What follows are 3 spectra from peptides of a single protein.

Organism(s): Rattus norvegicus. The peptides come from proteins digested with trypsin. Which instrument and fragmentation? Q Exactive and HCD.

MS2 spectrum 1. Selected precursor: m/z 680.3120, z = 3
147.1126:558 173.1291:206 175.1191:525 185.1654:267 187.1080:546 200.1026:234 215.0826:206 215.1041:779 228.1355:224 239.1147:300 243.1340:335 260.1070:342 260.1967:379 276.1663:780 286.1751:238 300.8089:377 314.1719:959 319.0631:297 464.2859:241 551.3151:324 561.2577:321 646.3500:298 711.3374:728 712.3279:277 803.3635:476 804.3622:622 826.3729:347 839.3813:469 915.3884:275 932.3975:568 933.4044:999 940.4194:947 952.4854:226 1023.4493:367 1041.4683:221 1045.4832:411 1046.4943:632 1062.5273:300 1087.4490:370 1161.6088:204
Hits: {"GAMVTHQNIM[+15.9949]NDC[+57.0215]SGFIK": "99%"}
Marked peaks: y1 at 147.11, y2 at 260.20, y4 at 464.29, y5 at 551.32, y5^2+ at 276.17, y6 at 711.34, y7 at 826.37, y8 at 940.42, y9 at 1087.45, b3 at 260.11, b8 at 839.38, y9-CH4SO at 1023.45

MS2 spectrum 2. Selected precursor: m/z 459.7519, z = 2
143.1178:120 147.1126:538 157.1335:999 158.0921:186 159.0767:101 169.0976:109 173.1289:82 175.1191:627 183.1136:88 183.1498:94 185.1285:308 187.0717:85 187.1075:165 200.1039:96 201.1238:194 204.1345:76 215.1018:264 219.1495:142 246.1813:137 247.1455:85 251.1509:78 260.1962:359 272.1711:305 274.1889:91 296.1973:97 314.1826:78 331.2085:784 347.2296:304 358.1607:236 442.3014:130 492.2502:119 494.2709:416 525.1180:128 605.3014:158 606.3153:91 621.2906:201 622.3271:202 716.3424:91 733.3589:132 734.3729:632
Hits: {"AILEDMVK": "99%"}
Marked peaks: y1 at 147.11, y2 at 246.18, y4 at 492.25, y5 at 621.29, y6 at 734.37, b2 at 185.13, a2 at 157.13, LED internal at 358.16

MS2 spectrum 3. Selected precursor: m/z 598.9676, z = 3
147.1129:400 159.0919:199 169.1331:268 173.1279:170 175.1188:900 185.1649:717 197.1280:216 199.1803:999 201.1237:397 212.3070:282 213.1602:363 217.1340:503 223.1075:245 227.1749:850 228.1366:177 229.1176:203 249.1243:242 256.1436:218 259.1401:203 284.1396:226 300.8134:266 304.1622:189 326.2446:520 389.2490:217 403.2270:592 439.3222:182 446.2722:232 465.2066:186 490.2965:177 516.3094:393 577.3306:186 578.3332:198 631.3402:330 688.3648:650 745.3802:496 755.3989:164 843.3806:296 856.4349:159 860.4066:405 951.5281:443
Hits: {"IIVIMDSYDNDLVER": "99%"}
Marked peaks: y1 at 175.12, y2 at 304.16, y3 at 403.23, y4 at 516.31, y5 at 631.34, y6 at 745.38, y7 at 860.41, b2 at 227.17, b3 at 326.24, b4 at 439.32, y7-NH3 at 843.38, a2 at 199.18, IV-CO internal at 185.16, DL-CO internal at 201.12, IV internal at 213.16, DL internal at 229.12

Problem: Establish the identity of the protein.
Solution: Long-chain-fatty-acid--CoA ligase 1 (Acsl1, P18163).

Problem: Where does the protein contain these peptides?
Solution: IIVIMDSYDNDLVER (224-238), GAMVTHQNIMNDCSGFIK (286-303), AILEDMVK (634-641).

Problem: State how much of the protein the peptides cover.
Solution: 6% of the sequence (41 out of 699 residues).